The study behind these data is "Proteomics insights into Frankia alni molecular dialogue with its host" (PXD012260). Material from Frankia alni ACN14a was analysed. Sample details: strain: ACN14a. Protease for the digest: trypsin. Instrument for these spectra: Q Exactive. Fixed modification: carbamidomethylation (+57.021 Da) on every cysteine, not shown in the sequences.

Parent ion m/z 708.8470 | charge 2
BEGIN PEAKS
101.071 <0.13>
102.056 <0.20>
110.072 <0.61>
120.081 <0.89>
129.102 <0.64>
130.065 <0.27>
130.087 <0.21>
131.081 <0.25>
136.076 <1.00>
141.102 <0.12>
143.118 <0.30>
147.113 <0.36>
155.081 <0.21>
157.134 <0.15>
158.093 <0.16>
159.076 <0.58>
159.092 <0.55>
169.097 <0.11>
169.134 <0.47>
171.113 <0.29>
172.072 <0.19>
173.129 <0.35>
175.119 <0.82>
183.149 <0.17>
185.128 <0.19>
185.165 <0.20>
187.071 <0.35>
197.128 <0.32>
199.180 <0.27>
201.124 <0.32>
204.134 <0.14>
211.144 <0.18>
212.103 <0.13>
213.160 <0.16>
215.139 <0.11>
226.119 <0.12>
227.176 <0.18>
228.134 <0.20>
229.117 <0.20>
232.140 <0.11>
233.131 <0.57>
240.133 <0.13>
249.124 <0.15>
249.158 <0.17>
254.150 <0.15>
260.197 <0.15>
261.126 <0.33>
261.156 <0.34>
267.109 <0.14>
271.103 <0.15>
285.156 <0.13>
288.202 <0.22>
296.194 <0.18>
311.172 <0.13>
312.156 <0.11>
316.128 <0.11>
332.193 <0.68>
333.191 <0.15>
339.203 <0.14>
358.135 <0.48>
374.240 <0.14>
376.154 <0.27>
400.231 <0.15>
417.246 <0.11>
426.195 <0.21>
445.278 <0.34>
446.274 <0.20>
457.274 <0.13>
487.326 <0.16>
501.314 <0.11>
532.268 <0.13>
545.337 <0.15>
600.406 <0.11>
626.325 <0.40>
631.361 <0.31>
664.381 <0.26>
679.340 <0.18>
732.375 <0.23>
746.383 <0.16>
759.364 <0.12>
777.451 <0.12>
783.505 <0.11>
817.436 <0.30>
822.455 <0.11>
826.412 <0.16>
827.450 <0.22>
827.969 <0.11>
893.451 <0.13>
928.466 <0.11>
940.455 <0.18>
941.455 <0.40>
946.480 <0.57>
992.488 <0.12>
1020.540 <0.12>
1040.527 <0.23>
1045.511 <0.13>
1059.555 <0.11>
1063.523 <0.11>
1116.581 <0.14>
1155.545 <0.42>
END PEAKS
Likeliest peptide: DANGIEWWIAGGK
Estimated confidence: 99%
Modifications: none; Precursor error: -2.8 ppm; Bond coverage: 11 of 12; Protein match: Amidohydrolase-related domain-containing protein (FRAAL3096, Q0RL65); Location: 43-55; Species: Frankia alni; Measured neutral mass: 1415.679 Da
Assigned peaks: 147.113 (y(1)) | 204.134 (y(2)) | 261.156 (y(3)) | 332.193 (y(4)) | 445.278 (y(5)) | 631.361 (y(6)) | 817.436 (y(7)) | 946.480 (y(8)) | 1059.555 (y(9)) | 1116.581 (y(10)) | 187.071 (b(2)) | 358.135 (b(4)) | 129.102 (y(1)-H2O) | 130.087 (y(1)-NH3) | 928.466 (y(8)-H2O) | 159.076 (a(2)) | 285.156 (NGI internal) | 102.056 (immonium E) | 159.092 (immonium W)